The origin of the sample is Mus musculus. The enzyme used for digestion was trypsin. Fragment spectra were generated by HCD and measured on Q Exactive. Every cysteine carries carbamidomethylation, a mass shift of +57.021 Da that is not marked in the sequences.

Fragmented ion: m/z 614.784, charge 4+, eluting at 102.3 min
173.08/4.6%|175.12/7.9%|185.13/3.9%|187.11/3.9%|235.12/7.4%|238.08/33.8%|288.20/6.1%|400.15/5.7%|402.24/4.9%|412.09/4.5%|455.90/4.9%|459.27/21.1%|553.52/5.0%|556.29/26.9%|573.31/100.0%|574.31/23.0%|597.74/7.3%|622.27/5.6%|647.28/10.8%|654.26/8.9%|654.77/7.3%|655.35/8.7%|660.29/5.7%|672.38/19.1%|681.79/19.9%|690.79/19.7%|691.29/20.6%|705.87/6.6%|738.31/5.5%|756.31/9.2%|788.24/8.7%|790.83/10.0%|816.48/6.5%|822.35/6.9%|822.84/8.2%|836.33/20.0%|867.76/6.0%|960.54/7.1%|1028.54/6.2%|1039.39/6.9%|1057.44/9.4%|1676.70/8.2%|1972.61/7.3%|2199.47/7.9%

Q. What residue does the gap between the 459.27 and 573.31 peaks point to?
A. gap=114.04; residue=asparagine (N); residue mass=114.04

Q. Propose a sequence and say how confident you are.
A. HPDEMFWNHVSMCIVNGGGIR (prob. 99%)

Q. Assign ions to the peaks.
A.
175.12 y1 +R
288.20 y2 +I
402.24 y4 +GG
459.27 y5 +G
573.31 y6 +N
672.38 y7 +V
235.12 b2 +HP
597.74 b9++
647.28 b10++ +V
690.79 b11++ +S
756.31 b12++ +M
836.33 b13++ +C
556.29 y6-NH3
655.35 y7-NH3
1039.39 b8-H2O
681.79 b11-H2O++
187.11 int(VS)
691.29 b11++ iso1